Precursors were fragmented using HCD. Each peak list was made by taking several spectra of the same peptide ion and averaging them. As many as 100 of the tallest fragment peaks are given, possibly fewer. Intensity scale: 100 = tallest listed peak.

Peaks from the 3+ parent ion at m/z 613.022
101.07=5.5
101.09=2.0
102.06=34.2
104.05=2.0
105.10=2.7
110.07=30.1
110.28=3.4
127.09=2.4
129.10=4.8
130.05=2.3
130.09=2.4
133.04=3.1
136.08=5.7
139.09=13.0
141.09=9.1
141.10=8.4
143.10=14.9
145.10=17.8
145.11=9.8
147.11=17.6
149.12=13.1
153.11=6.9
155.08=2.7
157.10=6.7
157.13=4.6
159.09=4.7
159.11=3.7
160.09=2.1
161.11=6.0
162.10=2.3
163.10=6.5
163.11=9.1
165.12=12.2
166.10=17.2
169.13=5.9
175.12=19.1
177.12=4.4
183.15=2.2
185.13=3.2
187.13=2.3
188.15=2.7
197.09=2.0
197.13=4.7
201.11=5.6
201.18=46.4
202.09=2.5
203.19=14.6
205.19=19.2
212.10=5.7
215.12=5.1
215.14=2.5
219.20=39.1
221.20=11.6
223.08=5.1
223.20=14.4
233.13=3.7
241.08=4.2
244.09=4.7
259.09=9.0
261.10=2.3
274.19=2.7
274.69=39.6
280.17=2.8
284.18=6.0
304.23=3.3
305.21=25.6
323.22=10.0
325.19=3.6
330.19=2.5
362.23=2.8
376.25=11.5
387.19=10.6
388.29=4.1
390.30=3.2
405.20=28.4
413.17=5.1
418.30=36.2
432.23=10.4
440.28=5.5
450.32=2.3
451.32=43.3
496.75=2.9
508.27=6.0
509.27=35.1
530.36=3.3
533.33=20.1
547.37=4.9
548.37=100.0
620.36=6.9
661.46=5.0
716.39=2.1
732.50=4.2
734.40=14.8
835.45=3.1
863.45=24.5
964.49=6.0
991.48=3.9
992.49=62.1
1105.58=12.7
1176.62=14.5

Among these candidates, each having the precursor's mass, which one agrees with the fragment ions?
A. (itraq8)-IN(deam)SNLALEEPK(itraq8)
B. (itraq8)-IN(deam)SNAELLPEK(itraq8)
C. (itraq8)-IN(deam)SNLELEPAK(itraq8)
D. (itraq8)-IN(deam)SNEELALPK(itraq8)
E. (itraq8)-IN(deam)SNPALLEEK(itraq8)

D; (itraq8)-IN(deam)SNEELALPK(itraq8).

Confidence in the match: 99%
Assignments: imm E = 102.06, y2(2+) = 274.69, tag ion = 305.21, a1 = 390.30, b1 = 418.30, y1 = 451.32, y2-H2O = 530.36, b2 = 533.33, y2 = 548.37, b3 = 620.36, y3 = 661.46, b4-H2O = 716.39, y4 = 732.50, b4 = 734.40, a5 = 835.45, b5 = 863.45, a6 = 964.49, b6 = 992.49, b7 = 1105.58, b8 = 1176.62